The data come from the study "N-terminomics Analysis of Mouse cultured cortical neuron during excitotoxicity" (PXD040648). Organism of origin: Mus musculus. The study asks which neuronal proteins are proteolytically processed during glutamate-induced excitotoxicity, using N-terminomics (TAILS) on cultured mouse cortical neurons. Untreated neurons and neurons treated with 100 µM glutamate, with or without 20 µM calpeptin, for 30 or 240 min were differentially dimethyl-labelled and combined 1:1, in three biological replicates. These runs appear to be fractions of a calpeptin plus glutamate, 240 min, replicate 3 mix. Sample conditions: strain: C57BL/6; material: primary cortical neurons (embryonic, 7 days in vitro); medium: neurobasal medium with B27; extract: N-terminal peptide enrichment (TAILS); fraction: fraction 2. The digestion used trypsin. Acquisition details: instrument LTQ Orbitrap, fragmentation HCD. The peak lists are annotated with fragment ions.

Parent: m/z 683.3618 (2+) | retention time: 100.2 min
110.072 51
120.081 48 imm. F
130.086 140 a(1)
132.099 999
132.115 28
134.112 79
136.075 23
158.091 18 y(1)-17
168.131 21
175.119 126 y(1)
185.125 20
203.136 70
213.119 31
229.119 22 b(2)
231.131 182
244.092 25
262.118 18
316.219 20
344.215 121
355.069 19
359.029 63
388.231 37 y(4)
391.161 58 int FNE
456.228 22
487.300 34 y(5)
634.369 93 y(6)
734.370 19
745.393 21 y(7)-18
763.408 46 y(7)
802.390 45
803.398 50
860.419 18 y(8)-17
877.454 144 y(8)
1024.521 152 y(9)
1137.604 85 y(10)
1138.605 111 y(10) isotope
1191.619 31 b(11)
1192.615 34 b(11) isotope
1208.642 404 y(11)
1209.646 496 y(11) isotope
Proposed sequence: (+28.03)-EALFNEFVAAAR, probability 90%
Modifications: dimethylation on the N-terminus
Formula: C63H96N16O18
Theoretical neutral mass: 1364.7089 Da
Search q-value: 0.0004
Protein match: Transcription elongation regulator 1 (Tcerg1, Q8CGF7)
Residues: 772-783